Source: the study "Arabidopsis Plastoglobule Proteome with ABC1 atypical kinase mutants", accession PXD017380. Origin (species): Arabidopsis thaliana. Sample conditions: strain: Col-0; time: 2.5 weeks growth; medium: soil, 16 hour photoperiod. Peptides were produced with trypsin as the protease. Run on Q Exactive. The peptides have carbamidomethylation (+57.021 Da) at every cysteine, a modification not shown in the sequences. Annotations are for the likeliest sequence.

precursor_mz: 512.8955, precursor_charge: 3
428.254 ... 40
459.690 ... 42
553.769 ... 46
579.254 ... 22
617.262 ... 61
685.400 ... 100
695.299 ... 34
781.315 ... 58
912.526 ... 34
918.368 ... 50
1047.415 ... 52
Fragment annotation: 579.254: y4, 781.315: y6 +SD, 918.368: y7 +H, 459.690: y7^2+, 1047.415: y8 +E, 617.262: y10^2+ +SV
Rank 1: FGVSVEHSDSW[Oxidation]DR (prob. 0.70)
Neutral mass: 1535.665 Da